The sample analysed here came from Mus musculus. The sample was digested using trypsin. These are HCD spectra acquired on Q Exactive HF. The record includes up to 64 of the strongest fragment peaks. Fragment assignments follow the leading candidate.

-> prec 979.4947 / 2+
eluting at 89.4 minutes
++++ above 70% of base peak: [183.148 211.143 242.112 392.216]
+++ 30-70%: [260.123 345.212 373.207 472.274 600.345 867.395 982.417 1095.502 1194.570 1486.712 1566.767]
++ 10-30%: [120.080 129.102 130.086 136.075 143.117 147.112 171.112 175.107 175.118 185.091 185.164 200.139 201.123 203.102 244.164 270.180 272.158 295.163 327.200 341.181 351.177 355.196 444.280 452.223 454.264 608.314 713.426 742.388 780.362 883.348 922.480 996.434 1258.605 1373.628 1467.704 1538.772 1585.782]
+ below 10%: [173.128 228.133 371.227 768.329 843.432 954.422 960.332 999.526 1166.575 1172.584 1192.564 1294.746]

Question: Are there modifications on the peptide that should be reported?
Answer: No, none to report.

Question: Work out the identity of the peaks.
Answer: y2 = 295.163, y3 = 392.216, y6 = 742.388, y7 = 843.432, y9 = 999.526, y12 = 1258.605, y13 = 1373.628, y14 = 1486.712, y15 = 1585.782, b2 = 203.102, b3 = 260.123, b4 = 373.207, b5 = 472.274, b15 = 1467.704, b16 = 1566.767, b2-H2O = 185.091, b3-H2O = 242.112, b4-H2O = 355.196, b5-H2O = 454.264, a2 = 175.107, a4 = 345.212, a5 = 444.280, a16 = 1538.772, int GIV = 270.180, int TGI = 272.158, int HNV = 351.177, int TGIV = 371.227, int VTHN = 452.223, imm(Y) = 136.075

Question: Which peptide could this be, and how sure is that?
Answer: TTGIVLDSGDGVTHNVPIY
ID confidence: secure, 99%

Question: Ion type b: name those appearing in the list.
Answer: b2, b3, b4, b5, b15 and b16.

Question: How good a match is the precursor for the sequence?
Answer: Using the theoretical m/z of 979.4969, one obtains an error of -2.3 ppm.

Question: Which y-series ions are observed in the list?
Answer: y2, y3, y6, y7, y9, y12, y13, y14 and y15.

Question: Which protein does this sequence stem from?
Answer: Actin, alpha skeletal muscle (Acta1, P68134), residues 150 to 168; it is shared, with other genes numbering 4.